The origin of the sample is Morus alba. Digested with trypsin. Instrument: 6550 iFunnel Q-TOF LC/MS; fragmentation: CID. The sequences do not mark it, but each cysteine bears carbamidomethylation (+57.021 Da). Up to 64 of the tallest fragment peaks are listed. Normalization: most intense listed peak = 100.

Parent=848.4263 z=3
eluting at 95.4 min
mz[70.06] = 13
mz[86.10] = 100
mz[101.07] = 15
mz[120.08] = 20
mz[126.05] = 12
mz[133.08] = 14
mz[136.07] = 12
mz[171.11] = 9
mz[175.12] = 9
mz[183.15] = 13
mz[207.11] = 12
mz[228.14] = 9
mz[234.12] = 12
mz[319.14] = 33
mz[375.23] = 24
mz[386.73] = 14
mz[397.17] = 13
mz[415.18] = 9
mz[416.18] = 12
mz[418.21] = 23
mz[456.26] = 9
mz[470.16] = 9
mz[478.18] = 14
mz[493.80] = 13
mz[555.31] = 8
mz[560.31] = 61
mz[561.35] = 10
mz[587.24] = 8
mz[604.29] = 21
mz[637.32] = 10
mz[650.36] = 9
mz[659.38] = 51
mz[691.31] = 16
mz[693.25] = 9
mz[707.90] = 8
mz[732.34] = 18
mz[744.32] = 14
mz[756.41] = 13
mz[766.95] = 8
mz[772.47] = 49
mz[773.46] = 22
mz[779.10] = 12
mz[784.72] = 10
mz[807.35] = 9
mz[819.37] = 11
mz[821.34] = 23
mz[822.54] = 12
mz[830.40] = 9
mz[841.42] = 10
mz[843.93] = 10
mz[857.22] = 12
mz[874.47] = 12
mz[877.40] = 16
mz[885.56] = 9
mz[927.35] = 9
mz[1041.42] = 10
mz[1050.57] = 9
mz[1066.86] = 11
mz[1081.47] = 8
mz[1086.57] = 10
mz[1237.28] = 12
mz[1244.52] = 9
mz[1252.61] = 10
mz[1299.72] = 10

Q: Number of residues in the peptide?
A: Residues: 22.

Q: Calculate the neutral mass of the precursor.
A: The calculation (m/z − 1.00728) × 3 returns 2542.257 Da.

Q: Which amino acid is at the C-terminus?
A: Arginine (R)

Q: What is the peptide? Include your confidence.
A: GNFVWQSFDYPTDTILVGQSLR (99%)

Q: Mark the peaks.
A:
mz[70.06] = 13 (imm P)
mz[86.10] = 100 (imm L/I)
mz[101.07] = 15 (imm Q)
mz[120.08] = 20 (?)
mz[126.05] = 12 (?)
mz[133.08] = 14 (?)
mz[136.07] = 12 (imm Y)
mz[171.11] = 9 (?)
mz[175.12] = 9 (y1)
mz[183.15] = 13 (?)
mz[207.11] = 12 (?)
mz[228.14] = 9 (?)
mz[234.12] = 12 (?)
mz[319.14] = 33 (b3)
mz[375.23] = 24 (y3)
mz[386.73] = 14 (y7(2+))
mz[397.17] = 13 (?)
mz[415.18] = 9 (?)
mz[416.18] = 12 (?)
mz[418.21] = 23 (b4)
mz[456.26] = 9 (?)
mz[470.16] = 9 (?)
mz[478.18] = 14 (?)
mz[493.80] = 13 (y9(2+))
mz[555.31] = 8 (?)
mz[560.31] = 61 (y5)
mz[561.35] = 10 (?)
mz[587.24] = 8 (?)
mz[604.29] = 21 (b5)
mz[637.32] = 10 (?)
mz[650.36] = 9 (y12(2+))
mz[659.38] = 51 (y6)
mz[691.31] = 16 (?)
mz[693.25] = 9 (?)
mz[707.90] = 8 (?)
mz[732.34] = 18 (b6)
mz[744.32] = 14 (?)
mz[756.41] = 13 (?)
mz[766.95] = 8 (?)
mz[772.47] = 49 (y7)
mz[773.46] = 22 (?)
mz[779.10] = 12 (?)
mz[784.72] = 10 (?)
mz[807.35] = 9 (?)
mz[819.37] = 11 (b7)
mz[821.34] = 23 (?)
mz[822.54] = 12 (?)
mz[830.40] = 9 (?)
mz[841.42] = 10 (?)
mz[843.93] = 10 (?)
mz[857.22] = 12 (?)
mz[874.47] = 12 (?)
mz[877.40] = 16 (?)
mz[885.56] = 9 (y8)
mz[927.35] = 9 (?)
mz[1041.42] = 10 (?)
mz[1050.57] = 9 (?)
mz[1066.86] = 11 (?)
mz[1081.47] = 8 (b9)
mz[1086.57] = 10 (?)
mz[1237.28] = 12 (?)
mz[1244.52] = 9 (b10)
mz[1252.61] = 10 (?)
mz[1299.72] = 10 (y12)

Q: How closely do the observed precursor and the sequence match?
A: We calculate m/z 848.4237, so the error is +3.1 ppm.